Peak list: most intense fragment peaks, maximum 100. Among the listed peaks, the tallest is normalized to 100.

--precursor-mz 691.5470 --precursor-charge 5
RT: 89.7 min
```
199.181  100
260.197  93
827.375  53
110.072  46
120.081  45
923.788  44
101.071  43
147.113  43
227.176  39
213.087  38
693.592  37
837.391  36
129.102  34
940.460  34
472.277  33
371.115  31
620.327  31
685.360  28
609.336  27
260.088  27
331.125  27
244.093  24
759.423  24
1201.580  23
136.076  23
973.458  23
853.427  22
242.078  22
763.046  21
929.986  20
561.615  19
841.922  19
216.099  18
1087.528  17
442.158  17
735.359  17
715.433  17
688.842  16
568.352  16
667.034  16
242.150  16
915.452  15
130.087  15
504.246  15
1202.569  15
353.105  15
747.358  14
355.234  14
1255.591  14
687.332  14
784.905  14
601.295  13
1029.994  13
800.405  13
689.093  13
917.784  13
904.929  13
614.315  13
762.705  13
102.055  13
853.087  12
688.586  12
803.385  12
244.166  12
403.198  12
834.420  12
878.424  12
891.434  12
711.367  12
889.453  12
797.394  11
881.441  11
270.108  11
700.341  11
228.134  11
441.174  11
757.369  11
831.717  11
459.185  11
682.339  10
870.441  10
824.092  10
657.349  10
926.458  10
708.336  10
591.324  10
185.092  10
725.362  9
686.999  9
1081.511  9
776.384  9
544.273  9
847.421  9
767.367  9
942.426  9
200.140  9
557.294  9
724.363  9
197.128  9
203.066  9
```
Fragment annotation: [(147.11, "y1 +K"), (260.20, "y2 +I"), (472.28, "y4 +PD"), (609.34, "y5 +H"), (724.36, "y6 +D"), (827.38, "y7 +C"), (940.46, "y8 +I"), (1087.53, "y9 +F"), (544.27, "y9^2"), (1201.58, "y10 +N"), (601.30, "y10^2"), (904.93, "y16^2"), (973.46, "y17^2 +H"), (1029.99, "y18^2 +I"), (687.00, "y18^3"), (762.71, "y20^3 +NI"), (800.41, "y21^3 +L"), (853.09, "y23^3 +GT"), (891.43, "y24^3 +D"), (923.79, "y25^3 +P"), (227.18, "b2 +LL"), (355.23, "b3 +Q"), (557.29, "b5 +DS"), (614.32, "b6 +G"), (685.36, "b7 +A"), (129.10, "y1-H2O"), (130.09, "y1-NH3"), (591.32, "y5-H2O"), (803.39, "y14-H2O^2"), (199.18, "a2"), (185.09, "internal PD-CO"), (200.14, "internal LN-CO"), (203.07, "internal DS"), (213.09, "internal PD"), (216.10, "internal SGA"), (228.13, "internal LN"), (242.08, "internal DSG-H2O"), (242.15, "internal LQ"), (244.09, "internal QD"), (260.09, "internal DSG"), (270.11, "internal PDG"), (331.13, "internal QDS"), (101.07, "imm Q"), (110.07, "imm H"), (120.08, "imm F"), (687.33, "y18^3 13C"), (763.05, "y20^3 13C"), (853.43, "y23^3 13C")]
Putative peptide: LLQDSGAPDGTLNIIHGQHDAVNFICDHPDIK (99%)
Modifications: none | Calculated monoisotopic mass: 3452.6783 Da | Mass error: +5.9 ppm | Intensity explained: 61% | Bond coverage: 21 of 31 | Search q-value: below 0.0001 | Protein: Methylmalonate-semialdehyde/malonate-semialdehyde dehydrogenase [acylating], mitochondrial (Aldh6a1, Q9EQ20) | Location: 224-255 | Measured neutral mass: 3452.699 Da | Residues the ladder does not order: D4-S5, G10-T11, N13-I14, G17-V22, P29-D30

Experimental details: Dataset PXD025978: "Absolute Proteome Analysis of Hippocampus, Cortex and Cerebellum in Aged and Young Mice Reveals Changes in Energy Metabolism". Organism(s): Mus musculus. Sample conditions: strain: C57BL/10J; extract: SDS lysate, MED FASP LysC and trypsin digest. The peptides come from proteins digested with trypsin. Data were collected with HCD fragmentation on Q Exactive HF.